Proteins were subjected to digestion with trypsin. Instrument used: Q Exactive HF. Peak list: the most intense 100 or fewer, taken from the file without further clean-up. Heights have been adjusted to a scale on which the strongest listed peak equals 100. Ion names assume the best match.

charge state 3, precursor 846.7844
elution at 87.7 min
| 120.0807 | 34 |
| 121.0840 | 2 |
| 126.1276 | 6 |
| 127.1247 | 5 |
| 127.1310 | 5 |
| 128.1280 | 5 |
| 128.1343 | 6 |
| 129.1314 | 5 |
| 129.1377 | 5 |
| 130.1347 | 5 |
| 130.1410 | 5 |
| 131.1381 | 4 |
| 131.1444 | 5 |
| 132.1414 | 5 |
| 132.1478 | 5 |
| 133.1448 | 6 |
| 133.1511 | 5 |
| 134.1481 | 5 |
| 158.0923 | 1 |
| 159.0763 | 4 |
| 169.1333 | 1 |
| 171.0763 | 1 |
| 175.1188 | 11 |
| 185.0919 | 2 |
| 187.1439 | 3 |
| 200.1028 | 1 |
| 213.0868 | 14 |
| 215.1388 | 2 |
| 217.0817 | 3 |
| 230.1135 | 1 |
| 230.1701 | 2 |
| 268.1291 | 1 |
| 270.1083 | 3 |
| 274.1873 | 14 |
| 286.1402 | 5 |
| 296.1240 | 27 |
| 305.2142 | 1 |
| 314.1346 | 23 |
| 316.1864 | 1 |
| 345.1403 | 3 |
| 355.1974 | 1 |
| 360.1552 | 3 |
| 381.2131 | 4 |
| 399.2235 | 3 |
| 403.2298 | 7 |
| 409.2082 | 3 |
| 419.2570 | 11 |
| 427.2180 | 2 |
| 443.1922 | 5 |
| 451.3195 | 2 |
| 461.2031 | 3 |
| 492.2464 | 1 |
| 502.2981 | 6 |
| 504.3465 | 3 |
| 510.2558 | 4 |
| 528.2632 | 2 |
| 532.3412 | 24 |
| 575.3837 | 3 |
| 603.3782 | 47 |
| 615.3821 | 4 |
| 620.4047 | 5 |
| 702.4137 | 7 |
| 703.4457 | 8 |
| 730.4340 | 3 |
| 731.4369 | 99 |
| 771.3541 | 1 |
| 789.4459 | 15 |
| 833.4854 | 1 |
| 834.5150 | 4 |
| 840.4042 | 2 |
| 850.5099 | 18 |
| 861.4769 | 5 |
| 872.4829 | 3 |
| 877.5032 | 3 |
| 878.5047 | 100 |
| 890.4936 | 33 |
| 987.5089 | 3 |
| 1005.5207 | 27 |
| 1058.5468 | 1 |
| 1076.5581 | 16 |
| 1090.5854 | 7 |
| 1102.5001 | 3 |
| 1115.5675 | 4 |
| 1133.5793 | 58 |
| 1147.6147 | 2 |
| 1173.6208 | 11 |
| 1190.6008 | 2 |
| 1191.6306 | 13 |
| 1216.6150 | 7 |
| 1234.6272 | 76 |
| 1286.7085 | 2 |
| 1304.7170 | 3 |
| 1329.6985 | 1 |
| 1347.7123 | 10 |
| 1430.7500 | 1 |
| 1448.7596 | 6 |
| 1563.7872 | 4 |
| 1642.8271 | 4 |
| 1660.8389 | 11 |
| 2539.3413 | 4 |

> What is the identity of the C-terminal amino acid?
R = arginine.

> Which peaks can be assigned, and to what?
y(1) +R	175.1188
y(2) +V	274.1873
y(3) +E	403.2298
y(4) +V	502.2981
y(5) +L	615.3821
y(6) +S	702.4137
y(7) +S	789.4459
y(8) +T	890.4936
y(9) +D	1005.5207
y(10) +A	1076.5581
y(11) +G	1133.5793
y(12) +T	1234.6272
y(13) +I	1347.7123
y(14) +T	1448.7596
y(15) +D	1563.7872
y(16) +P	1660.8389
b(1) +[+304.2071]-N	419.2570
b(2) +L	532.3412
b(3) +A	603.3782
b(4) +Q	731.4369
b(5) +F	878.5047
b(7) +PD	1090.5854
b(8) +T	1191.6306
b(9) +I	1304.7170
y(1)-NH3	158.0923
y(8)-H2O	872.4829
y(9)-H2O	987.5089
y(10)-H2O	1058.5468
y(11)-H2O	1115.5675
y(12)-H2O	1216.6150
y(13)-H2O	1329.6985
y(14)-H2O	1430.7500
y(16)-H2O	1642.8271
b(5)-NH3	861.4769
b(8)-H2O	1173.6208
b(9)-H2O	1286.7085
a(2)	504.3465
a(3)	575.3837
a(4)	703.4457
a(5)	850.5099
internal TG	159.0763
internal PD-CO	185.0919
internal TI-CO	187.1439
internal AQ	200.1028
internal PD	213.0868
internal TI	215.1388
internal DT	217.0817
internal TGA	230.1135
internal PDT-H2O	296.1240
internal PDT	314.1346
internal TIT	316.1864
internal TGAD	345.1403
internal FPD	360.1552
internal PDTI	427.2180
internal FPDT	461.2031
internal PDTIT	528.2632
imm(F)	120.0807
whole tag	305.2142
reporter	126.1276
reporter	127.1247
reporter	127.1310
reporter	128.1280
reporter	128.1343
reporter	129.1314
reporter	129.1377
reporter	130.1347
reporter	130.1410
reporter	131.1381
reporter	131.1444
reporter	132.1414
reporter	132.1478
reporter	133.1448
reporter	133.1511
reporter	134.1481
imm(F) M+1	121.0840

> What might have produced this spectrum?
  [+304.2071]-NLAQFPDTITGADTSSLVEVR (confidence 99%)

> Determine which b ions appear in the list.
b1, b2, b3, b4, b5, b7, b8 and b9.

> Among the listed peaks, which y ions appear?
y1, y2, y3, y4, y5, y6, y7, y8, y9, y10, y11, y12, y13, y14, y15 and y16.